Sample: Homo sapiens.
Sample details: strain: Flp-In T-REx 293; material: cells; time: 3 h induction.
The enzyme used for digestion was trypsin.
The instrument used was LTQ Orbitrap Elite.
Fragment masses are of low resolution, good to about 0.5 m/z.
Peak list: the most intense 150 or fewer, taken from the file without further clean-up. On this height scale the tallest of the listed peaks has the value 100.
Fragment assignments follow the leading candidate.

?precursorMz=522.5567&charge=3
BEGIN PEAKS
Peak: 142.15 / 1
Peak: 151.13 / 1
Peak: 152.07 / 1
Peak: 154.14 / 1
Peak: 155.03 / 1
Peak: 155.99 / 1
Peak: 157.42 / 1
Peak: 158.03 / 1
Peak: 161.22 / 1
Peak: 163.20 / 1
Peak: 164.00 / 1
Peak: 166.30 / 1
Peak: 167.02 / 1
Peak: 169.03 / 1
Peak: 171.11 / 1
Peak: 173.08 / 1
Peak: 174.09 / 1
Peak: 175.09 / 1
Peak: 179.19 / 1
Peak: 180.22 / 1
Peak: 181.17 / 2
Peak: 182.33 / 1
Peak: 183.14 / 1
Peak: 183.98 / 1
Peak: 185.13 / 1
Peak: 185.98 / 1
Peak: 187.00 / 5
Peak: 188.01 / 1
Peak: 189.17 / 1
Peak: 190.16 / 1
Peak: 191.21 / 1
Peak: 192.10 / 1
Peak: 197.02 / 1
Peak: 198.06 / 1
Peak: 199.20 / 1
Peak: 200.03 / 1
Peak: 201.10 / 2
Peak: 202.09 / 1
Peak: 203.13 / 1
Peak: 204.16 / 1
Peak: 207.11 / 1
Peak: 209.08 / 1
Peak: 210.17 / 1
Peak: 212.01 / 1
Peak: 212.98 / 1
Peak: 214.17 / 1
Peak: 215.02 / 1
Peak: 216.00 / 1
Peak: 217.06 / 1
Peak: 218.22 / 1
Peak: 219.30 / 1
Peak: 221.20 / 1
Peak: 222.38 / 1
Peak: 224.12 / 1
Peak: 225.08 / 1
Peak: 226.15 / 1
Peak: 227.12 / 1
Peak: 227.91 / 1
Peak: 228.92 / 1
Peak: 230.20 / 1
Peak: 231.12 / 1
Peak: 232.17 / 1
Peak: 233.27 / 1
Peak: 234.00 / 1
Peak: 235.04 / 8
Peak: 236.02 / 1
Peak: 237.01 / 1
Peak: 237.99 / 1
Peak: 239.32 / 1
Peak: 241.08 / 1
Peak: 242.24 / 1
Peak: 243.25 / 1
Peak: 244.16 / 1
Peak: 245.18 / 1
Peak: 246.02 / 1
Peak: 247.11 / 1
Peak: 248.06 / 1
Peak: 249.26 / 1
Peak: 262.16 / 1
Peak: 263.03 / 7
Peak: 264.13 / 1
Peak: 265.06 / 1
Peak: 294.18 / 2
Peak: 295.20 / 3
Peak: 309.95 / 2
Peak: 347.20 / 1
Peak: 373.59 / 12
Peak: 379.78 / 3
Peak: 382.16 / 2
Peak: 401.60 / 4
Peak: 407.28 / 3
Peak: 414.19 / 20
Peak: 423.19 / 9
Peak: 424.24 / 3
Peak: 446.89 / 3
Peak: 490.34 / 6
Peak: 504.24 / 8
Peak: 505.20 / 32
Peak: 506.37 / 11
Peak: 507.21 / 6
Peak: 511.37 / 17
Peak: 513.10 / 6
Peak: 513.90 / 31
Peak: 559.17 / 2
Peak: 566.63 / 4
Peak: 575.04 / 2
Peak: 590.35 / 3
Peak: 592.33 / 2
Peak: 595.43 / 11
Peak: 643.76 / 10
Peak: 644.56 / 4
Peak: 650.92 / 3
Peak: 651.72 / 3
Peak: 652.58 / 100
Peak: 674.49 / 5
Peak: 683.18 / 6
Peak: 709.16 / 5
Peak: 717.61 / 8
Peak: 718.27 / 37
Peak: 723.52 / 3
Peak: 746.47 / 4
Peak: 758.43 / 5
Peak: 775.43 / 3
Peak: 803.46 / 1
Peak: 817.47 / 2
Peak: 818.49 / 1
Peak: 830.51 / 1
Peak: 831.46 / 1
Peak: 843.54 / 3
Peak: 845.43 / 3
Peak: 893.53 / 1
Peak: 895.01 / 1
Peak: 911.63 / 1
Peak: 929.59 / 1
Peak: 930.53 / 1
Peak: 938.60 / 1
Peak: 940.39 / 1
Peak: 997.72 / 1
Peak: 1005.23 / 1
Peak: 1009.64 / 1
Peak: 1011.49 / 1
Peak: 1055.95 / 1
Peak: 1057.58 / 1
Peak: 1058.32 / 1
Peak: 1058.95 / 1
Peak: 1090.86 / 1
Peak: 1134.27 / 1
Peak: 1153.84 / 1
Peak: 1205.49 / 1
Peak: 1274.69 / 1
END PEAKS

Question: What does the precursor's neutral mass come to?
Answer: From (m/z − 1.00728) × 3 we get 1564.648 Da.

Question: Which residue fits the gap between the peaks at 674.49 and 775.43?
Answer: The difference is 100.94, which corresponds to threonine (T), residue mass 101.05.

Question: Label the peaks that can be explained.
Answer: 295.20 y2 +NR(+6), 511.37 y4 +SE, 674.49 y5 +Y, 775.43 y6 +T, 595.43 y10++, 652.58 y11++ +N, 718.27 y12++ +M, 263.03 b2 +MM, 446.89 b8++, 407.28 y3-NH3, 758.43 y6-NH3, 235.04 a2, 643.76 y11-H2O++ or y11-NH3++

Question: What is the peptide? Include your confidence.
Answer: {"MMNGGHYTYSENR(+6)": "firm, 99%"}

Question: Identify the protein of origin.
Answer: Parkinson disease protein 7 (PARK7, Q99497), residues 133 to 145.

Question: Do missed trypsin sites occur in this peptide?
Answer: Count: 0.